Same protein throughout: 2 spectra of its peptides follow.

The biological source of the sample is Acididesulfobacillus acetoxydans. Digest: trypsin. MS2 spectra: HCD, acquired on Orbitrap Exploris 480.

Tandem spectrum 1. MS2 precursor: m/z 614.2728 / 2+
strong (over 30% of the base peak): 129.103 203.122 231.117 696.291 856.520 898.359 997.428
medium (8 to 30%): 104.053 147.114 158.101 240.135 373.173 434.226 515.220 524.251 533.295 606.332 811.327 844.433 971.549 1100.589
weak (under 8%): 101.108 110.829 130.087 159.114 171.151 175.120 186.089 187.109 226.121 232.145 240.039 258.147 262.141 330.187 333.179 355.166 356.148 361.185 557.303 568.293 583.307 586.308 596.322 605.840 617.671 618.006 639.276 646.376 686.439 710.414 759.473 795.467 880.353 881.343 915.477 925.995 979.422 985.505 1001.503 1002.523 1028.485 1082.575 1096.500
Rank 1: MVVSDGDYEGR [0.99]
Fragment assignments: 104.053 = imm(M) | 159.114 = internal-VS-CO | 175.120 = y1 | 187.109 = internal-VS | 203.122 = a2 | 231.117 = b2 | 232.145 = y2 | 330.187 = b3 | 361.185 = y3 | 524.251 = y4 | 639.276 = y5 | 811.327 = y7 | 880.353 = y8-H2O | 898.359 = y8 | 979.422 = y9-H2O | 997.428 = y9 | 1096.500 = y10
Further peaks fit a co-eluting peptide: KEDPLLVTADK/2 at m/z 614.85, with 147.114 = y1 | 258.147 = b2 | 262.141 = y2 | 333.179 = y3 | 373.173 = b3 | 434.226 = y4 | 533.295 = y5 | 795.467 = b7 | 856.520 = y8 | 971.549 = y9 | 1082.575 = b10 | 1100.589 = y10

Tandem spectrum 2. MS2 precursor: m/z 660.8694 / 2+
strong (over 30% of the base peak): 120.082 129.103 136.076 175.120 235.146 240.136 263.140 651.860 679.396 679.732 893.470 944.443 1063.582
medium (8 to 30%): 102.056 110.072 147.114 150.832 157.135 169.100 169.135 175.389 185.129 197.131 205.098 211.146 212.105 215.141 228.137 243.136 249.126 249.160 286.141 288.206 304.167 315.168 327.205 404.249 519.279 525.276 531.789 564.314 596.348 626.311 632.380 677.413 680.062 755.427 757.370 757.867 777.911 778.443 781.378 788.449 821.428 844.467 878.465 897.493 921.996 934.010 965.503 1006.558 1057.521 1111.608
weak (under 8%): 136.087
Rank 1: EKGLDTLFELR [0.99]
Fragment assignments: 102.056 = a1 | 120.082 = imm(F) | 175.120 = y1 | 240.136 = b2-H2O | 263.140 = b5-H2O++ | 286.141 = internal-GLD | 288.206 = y2 | 315.168 = b3 | 525.276 = b5-H2O | 564.314 = y4 | 596.348 = y10++ | 626.311 = b6-H2O | 651.860 = precursor-H2O++ | 778.443 = y6 | 893.470 = y7 | 1006.558 = y8 | 1063.582 = y9

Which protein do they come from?
Sporulation stage V, protein R (DEACI_1902, A0A8S0W329).

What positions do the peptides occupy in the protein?
EKGLDTLFELR (310-320), MVVSDGDYEGR (379-389).

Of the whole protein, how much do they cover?
They cover 5% of the protein, 22 of its 456 residues.